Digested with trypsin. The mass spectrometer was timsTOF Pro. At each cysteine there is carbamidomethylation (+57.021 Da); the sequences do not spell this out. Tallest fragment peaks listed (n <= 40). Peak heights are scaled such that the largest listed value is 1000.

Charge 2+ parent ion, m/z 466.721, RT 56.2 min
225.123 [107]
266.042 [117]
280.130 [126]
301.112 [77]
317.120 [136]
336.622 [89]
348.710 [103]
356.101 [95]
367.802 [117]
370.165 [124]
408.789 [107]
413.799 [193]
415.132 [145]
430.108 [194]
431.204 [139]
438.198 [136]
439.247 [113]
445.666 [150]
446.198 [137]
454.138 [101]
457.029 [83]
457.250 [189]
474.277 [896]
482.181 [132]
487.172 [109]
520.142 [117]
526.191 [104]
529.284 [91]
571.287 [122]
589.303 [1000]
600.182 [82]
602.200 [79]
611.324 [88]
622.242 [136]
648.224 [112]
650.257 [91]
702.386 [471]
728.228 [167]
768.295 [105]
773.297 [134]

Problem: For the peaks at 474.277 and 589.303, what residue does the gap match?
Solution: For a gap of 115.026, the match is aspartate (D), with residue mass 115.027.

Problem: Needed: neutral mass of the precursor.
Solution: Subtract 1.00728 from the m/z and multiply the result by 2: 931.427 Da.

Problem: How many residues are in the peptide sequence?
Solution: 7 residues long.

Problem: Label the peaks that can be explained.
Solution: 457.250 is y3-NH3, 474.277 is y3, 589.303 is y4, 702.386 is y5

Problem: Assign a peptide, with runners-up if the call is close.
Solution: DDIDWLR, 90%

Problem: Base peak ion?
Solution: m/z 589.303: y4, the last 4 residues (DWLR), charge 1+.